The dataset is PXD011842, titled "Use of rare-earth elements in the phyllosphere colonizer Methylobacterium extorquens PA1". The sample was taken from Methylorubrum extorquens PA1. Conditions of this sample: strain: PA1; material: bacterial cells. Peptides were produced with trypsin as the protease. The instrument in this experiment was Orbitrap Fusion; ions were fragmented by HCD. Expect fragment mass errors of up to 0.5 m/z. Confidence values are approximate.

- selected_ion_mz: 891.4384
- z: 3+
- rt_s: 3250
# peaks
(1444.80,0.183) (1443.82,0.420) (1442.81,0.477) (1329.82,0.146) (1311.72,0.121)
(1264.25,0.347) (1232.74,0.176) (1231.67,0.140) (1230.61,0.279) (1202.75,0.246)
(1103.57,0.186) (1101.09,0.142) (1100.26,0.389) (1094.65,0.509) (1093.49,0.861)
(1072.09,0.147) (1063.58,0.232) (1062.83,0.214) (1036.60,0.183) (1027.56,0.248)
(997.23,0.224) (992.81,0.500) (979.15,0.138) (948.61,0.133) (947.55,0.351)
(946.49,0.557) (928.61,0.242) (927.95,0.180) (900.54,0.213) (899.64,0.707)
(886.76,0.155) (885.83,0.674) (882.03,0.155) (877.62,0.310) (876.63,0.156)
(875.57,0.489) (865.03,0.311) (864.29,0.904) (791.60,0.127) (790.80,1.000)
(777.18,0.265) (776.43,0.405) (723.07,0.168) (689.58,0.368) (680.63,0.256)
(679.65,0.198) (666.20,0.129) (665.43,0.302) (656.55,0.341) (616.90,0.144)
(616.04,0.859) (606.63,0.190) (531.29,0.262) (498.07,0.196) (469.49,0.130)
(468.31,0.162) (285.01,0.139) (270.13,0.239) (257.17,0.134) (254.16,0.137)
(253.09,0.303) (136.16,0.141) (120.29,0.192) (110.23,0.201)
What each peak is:
m/z 531.29: y5
m/z 689.58: y7
m/z 875.57: y9
m/z 946.49: y10
m/z 1093.49: y11
m/z 1230.61: y12
m/z 723.07: y14(2+)
m/z 997.23: y20(2+)
m/z 270.13: b2
m/z 468.31: b4
m/z 498.07: b10(2+)
m/z 1329.82: b13
m/z 665.43: b13(2+)
m/z 1442.81: b14
m/z 790.80: b15(2+)
m/z 864.29: b16(2+)
m/z 899.64: b17(2+)
m/z 927.95: b18(2+)
m/z 992.81: b19(2+)
m/z 1100.26: b22(2+)
m/z 1063.58: b11-18
m/z 656.55: b13-18(2+)
m/z 885.83: prec-18(3+)
m/z 110.23: imm. H
m/z 876.63: y9 iso1
m/z 947.55: y10 iso1
m/z 1094.65: y11 iso1
m/z 1231.67: y12 iso1
m/z 1443.82: b14 iso1
Peptide call: LRPTPDEGAGSFTLHFAGESAGPTEK
Confidence in the match: confident
Also possible: n/a
Molecular formula: C117H178N32O40 | Monoisotopic mass: 2671.2878 Da | Precursor mass error: +2.1 ppm | Matched intensity: 60% | Bonds covered: 14 of 25 | From protein: AMP-binding protein (KEC54_12170, A0AAX3WL43) | Position in protein: 144-169 | Residues the ladder does not order: L1-R2, P3-T4, P5-D6, E7-G10, S11-F12, S20-A21, P23-K26